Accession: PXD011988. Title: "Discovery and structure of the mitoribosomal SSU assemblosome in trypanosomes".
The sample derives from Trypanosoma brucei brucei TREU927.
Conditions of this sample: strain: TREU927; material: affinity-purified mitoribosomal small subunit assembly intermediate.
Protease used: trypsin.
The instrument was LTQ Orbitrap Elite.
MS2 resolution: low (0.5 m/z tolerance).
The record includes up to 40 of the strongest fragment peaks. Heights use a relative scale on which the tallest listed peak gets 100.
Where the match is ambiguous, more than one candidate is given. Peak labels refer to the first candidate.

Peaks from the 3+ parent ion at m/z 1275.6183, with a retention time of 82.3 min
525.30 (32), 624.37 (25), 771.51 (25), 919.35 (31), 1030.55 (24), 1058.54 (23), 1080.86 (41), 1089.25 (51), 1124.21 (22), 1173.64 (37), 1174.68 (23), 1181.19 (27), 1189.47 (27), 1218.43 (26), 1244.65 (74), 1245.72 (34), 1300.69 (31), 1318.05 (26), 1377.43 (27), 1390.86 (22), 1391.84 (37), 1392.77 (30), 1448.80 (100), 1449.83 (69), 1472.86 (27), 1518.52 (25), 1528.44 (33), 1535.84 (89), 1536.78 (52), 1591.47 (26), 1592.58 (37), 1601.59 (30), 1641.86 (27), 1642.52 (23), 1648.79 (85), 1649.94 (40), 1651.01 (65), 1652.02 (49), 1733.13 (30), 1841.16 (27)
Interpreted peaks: y4 = 525.30; y5 = 624.37; y6 = 771.51; y9 = 1058.54; y10 = 1173.64; y11 = 1244.65; y12 = 1391.84; y13 = 1448.80; y14 = 1535.84; y15 = 1648.79; y29²⁺ = 1591.47; b13 = 1300.69; b15 = 1472.86; b18²⁺ = 919.35; b21²⁺ = 1089.25; b23²⁺ = 1189.47; b31²⁺ = 1601.59; b32²⁺ = 1651.01; b20-H2O²⁺ = 1030.55; b31-H2O²⁺ = 1592.58; b32-H2O²⁺ = 1641.86; y10 isotope = 1174.68; y11 isotope = 1245.72; y12 isotope = 1392.77; y13 isotope = 1449.83; y14 isotope = 1536.78; y15 isotope = 1649.94
Top hit: ASLGDAEGSRENLTASNYLQVLSGFADESAFVYNTK 0.90
Mods: none | Chemical formula: C166H254N44O60 | Observed mass: 3823.833 Da